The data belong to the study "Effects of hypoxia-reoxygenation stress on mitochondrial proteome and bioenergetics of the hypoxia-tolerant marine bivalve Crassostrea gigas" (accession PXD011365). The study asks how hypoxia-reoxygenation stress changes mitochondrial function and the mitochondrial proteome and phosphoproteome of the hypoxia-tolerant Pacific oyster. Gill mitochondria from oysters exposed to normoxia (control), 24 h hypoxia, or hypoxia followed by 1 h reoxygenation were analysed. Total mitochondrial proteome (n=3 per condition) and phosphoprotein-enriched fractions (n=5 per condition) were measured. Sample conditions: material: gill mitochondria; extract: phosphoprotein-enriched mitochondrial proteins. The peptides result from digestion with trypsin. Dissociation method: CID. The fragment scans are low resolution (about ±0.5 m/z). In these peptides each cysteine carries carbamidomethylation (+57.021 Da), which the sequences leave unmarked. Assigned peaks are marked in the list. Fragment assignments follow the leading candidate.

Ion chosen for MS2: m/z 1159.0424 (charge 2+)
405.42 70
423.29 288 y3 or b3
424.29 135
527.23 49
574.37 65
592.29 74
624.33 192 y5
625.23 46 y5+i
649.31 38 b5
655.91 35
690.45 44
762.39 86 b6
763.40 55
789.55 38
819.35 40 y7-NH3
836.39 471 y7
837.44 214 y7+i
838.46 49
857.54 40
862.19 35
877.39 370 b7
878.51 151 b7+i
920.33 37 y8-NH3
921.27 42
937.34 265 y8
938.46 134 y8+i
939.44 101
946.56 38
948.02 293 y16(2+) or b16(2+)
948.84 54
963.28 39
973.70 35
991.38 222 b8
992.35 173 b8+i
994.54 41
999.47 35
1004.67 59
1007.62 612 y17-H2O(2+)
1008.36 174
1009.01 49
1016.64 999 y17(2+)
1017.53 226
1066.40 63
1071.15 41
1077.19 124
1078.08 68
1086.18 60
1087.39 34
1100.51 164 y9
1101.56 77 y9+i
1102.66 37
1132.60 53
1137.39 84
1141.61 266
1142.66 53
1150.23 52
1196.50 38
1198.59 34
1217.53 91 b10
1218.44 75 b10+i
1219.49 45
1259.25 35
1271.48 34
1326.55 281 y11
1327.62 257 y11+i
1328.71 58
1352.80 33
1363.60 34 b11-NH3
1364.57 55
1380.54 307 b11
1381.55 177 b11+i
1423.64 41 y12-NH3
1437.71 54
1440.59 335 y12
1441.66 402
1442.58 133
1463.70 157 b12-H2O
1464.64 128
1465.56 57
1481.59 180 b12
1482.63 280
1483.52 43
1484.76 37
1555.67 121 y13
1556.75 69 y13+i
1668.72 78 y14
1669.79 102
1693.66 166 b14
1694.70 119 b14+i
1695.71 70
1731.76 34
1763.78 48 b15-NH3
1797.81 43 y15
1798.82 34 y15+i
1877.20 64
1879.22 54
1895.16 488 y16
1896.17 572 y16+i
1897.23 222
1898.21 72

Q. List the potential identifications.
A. WVHPEIDNPEYTPDSNLYK (high, 99%)

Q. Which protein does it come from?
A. Calreticulin (CGI_10015917, K1Q4S7), residues 388 to 406 (not unique: other genes encoding it, 5).

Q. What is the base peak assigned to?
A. The ion at m/z 1016.64 is y17(2+), corresponding to the last 17 residues (HPEIDNPEYTPDSNLYK), charge 2+.

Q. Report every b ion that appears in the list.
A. b5, b6, b7, b8, b10, b11, b12 and b14.